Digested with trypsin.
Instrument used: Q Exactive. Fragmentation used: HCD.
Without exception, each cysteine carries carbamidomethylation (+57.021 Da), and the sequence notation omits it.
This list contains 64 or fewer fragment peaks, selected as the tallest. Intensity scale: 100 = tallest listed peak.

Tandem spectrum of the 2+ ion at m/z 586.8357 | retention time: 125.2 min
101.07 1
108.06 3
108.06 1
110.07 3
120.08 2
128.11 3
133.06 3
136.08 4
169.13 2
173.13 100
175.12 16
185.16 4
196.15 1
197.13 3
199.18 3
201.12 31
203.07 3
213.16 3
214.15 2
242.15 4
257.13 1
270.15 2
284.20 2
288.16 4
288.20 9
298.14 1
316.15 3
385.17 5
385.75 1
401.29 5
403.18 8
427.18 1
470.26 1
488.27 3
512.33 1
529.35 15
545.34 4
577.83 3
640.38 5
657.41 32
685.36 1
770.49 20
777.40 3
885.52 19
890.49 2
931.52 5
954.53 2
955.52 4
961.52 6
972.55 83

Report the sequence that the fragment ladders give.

The 2+ precursor ion, m/z 586.8357, has neutral mass 1171.657 Da.

y ions read from the C-terminal end; the starting point is water plus a proton (19.018):
y1 175.12: +156.10 = R
y2 288.20: +113.08 = L/I
y3 401.29: +113.09 = L/I
y4 529.35: +128.06 = Q
y5 657.41: +128.06 = Q
y6 770.49: +113.08 = L/I
y7 885.52: +115.03 = D
y8 972.55: +87.03 = S
What remains between the final y ion and the whole peptide (MH+)? 200.11 = a gap (could be L/I + S, or T + V, in either order)

The b ions, taken from the N-terminus, build up from a proton (1.007):
b2 201.12: +200.11 = a gap (could be L/I + S, or T + V, in either order)
b3 288.16: +87.04 = S
b4 403.18: +115.02 = D

Together the steps give <200.11>SDLQQLLR, with each open stretch written as its mass. Read L as L or I.

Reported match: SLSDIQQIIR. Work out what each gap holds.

200.11 Da is SL, whose residues add up to 200.116.
Its calculated mass is 1171.656 Da, and the precursor gives 1171.657.

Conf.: near certain
What each peak is:
173.13,a2
972.55,y8
657.41,y5
201.12,b2
770.49,y6
885.52,y7
175.12,y1
529.35,y4
288.20,y2
403.18,b4
401.29,y3
385.17,b4-H2O
640.38,y5-NH3
288.16,b3
242.15,int. IQ
955.52,y8-NH3
316.15,int. LSD
577.83,p-H2O^2
203.07,int. SD
214.15,int. IQ-CO
954.53,y8-H2O
270.15,b3-H2O
298.14,int. LSD-H2O
385.75,y6^2
257.13,int. QQ
101.07,immonium Q